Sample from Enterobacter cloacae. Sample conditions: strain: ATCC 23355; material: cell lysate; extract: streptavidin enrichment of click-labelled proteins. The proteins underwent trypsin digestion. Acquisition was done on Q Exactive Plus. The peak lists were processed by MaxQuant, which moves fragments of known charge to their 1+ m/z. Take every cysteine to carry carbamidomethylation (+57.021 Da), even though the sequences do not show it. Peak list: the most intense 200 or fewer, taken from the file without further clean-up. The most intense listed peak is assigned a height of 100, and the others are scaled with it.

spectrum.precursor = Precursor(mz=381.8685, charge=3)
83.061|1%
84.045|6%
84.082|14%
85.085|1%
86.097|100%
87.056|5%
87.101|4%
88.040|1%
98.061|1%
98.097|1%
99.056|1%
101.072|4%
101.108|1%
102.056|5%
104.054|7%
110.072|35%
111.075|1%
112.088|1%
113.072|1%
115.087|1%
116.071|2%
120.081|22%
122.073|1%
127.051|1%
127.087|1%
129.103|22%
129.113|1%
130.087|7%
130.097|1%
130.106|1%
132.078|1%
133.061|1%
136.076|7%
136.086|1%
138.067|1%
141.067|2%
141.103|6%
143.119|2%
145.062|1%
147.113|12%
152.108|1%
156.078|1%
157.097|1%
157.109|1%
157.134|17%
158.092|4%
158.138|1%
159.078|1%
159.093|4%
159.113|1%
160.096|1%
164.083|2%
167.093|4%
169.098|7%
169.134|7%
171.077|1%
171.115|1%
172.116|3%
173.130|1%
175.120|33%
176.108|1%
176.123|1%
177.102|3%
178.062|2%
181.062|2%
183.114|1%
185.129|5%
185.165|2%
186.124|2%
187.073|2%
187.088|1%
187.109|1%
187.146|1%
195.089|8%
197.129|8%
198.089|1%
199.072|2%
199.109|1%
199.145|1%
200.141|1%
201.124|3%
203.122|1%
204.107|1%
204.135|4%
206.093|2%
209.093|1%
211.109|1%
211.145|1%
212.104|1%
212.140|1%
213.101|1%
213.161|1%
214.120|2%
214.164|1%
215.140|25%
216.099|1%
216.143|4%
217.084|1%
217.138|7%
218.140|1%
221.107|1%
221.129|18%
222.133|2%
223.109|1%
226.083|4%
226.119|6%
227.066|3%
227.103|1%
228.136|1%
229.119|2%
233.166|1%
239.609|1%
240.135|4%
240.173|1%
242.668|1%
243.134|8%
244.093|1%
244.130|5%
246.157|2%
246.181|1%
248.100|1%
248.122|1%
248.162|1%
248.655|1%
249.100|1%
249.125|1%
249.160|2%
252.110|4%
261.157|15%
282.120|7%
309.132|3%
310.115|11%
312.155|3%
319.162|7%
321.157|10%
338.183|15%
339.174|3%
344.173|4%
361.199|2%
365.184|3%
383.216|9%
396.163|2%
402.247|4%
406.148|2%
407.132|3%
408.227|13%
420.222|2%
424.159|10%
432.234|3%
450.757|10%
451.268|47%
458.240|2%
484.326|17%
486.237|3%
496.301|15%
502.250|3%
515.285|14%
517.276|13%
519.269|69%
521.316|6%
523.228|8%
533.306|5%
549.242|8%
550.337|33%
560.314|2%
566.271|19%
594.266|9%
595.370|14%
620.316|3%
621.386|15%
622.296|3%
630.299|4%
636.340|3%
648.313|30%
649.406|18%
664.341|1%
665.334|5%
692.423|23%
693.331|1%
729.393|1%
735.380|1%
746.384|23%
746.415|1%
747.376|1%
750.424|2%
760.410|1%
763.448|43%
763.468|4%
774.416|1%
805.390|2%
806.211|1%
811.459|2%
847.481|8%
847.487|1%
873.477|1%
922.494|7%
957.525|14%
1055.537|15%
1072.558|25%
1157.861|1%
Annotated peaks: y1 +R = 175.120, y2 +Y = 338.183, y3 +I = 451.268, y4 +V = 550.337, y5 +V = 649.406, y6 +N = 763.448, y7++ +H = 450.757, y8 +G = 957.525, y9 +N[Deamidated] = 1072.558, b2 +AN[Deamidated] = 187.073, b3 +G = 244.093, b5++ +HN = 248.100, b6 +V = 594.266, b7 +V = 693.331, y1-H2O = 157.109, y1-NH3 = 158.092, y2-NH3 = 321.157, y4-NH3 = 533.306, y6-NH3 = 746.415, y9-NH3 = 1055.537, b3-H2O = 226.083, b3-NH3 = 227.066, a2 = 159.078, a3 = 216.099, a6 = 566.271, int(GHN) = 309.132, int(N[Deamidated]GH) = 310.115, int(N[Deamidated]GHN) = 424.159, Imm-L/I = 86.097, Imm-N = 87.056, Imm-H = 110.072, Imm-R-NH3 = 112.088, Imm-R = 129.113, Imm-Y = 136.076, Imm-L/I isotope = 87.101, Imm-H isotope = 111.075, y1 isotope = 176.123
Ranked matches:
  AN[Deamidated]GHNVVIYR - fairly high
Modifications: deamidation on N2; Calculated mass: 1142.5833 Da; Intensity explained: 40%; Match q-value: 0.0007; Source protein: Anthranilate phosphoribosyltransferase (trpD, A0A3R8Z0A7); Residues: 23-32; Species: Enterobacter cloacae